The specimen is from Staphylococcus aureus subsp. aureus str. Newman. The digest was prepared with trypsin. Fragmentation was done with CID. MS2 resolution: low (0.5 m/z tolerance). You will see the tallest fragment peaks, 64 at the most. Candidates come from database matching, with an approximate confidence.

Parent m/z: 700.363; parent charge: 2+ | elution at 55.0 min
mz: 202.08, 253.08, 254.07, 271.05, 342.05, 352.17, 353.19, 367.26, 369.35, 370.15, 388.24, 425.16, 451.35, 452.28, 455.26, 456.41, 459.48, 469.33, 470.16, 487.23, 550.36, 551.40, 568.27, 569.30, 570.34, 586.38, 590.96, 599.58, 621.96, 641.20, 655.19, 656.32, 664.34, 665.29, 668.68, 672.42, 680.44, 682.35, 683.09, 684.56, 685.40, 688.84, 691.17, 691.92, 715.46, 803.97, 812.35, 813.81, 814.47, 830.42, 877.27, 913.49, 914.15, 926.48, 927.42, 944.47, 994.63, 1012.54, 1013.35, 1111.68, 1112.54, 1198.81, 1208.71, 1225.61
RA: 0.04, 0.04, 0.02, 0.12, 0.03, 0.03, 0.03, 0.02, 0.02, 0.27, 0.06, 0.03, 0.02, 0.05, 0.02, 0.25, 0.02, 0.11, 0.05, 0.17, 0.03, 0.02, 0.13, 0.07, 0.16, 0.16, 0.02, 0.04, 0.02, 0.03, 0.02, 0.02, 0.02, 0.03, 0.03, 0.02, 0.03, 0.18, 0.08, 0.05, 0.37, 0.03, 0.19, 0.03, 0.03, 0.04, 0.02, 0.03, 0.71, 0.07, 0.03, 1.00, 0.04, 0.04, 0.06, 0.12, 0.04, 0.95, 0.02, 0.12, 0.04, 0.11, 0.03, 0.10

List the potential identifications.
1. NSSVVVEDNPAIR	99%

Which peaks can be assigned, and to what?
* 202.08 = b2
* 271.05 = b3-H2O
* 370.15 = b4-H2O
* 388.24 = b4
* 456.41 = y4
* 469.33 = b5-H2O
* 487.23 = b5
* 568.27 = b6-H2O
* 570.34 = y5
* 586.38 = b6
* 685.40 = y6
* 691.17 = p-H2O 2+
* 715.46 = b7
* 812.35 = b8-H2O
* 814.47 = y7
* 830.42 = b8
* 913.49 = y8
* 926.48 = b9-H2O
* 927.42 = b9-NH3
* 944.47 = b9
* 994.63 = y9-H2O
* 1012.54 = y9
* 1013.35 = y9 isotope
* 1111.68 = y10
* 1112.54 = b11
* 1198.81 = y11
* 1208.71 = b12-NH3
* 1225.61 = b12

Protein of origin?
Large ribosomal subunit protein uL30 (rpmD, A6QJ74), residues 32 to 44.

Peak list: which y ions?
y4, y5, y6, y7, y8, y9, y10 and y11.